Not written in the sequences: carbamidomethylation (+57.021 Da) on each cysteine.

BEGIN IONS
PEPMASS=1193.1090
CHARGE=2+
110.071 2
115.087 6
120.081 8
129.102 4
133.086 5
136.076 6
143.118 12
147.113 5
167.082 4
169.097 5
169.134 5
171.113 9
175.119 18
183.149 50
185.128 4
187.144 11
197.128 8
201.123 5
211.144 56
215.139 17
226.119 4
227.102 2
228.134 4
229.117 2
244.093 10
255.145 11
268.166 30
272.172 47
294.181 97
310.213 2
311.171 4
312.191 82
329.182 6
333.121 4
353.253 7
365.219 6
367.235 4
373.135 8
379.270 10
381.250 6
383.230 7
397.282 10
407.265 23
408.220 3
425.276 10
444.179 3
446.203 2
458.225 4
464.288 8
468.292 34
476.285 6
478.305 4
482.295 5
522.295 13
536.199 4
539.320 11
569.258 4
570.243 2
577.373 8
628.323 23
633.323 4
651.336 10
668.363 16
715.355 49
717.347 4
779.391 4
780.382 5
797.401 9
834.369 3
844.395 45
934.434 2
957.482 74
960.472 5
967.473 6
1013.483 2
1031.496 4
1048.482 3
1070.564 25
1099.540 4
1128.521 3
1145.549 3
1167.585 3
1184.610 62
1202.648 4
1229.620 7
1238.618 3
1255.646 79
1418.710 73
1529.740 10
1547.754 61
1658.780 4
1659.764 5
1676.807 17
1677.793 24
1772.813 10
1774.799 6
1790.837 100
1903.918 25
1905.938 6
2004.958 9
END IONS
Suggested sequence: AVPLTINEEYANILESCPVPR, probability 99%
Mods: only the fixed ones; Theoretical neutral mass: 2384.2046 Da; Intensity explained: 83%; Bonds covered: 18 of 20
Fragment ions:
136.08  immonium Y
143.12  a2
169.13  int. VP-28
171.11  b2
175.12  y1
183.15  int. PL-28
187.14  int. LT-28
197.13  int. VP
211.14  int. PL
215.14  int. LT
228.13  int. IN
244.09  int. NE
255.15  y2-17
268.17  b3
272.17  y2
294.18  int. PVP
310.21  int. VPL
311.17  int. TIN-18
312.19  int. PLT
329.18  int. TIN
353.25  a4
373.14  int. NEE
381.25  b4
425.28  int. PLTI
458.23  int. TINE
464.29  b5-18
468.29  y4
482.30  b5
536.20  int. NEEY
539.32  int. PLTIN
577.37  b6-18
628.32  y5
668.36  int. PLTINE
715.36  y6
844.40  y7
957.48  y8
1070.56  y9
1099.54  y19-17^2
1167.59  y10-17
1184.61  y10
1238.62  y11-17
1255.65  y11
1418.71  y12
1529.74  y13-18
1547.75  y13
1658.78  y14-18
1659.76  y14-17
1676.81  y14
1772.81  y15-18
1790.84  y15
1903.92  y16
2004.96  y17

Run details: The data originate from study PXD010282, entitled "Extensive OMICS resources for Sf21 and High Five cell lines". Species in the dataset: Spodoptera frugiperda and Trichoplusia ni. Experimental condition: strain: Sf21; material: cells; extract: tryptic peptides, high pH reversed-phase prefractionated; method: MaxQuant Andromeda peak list, HCD FTMS. The enzyme used for digestion was trypsin. Fragment peaks have been charge-reduced to 1+ wherever their charge could be determined.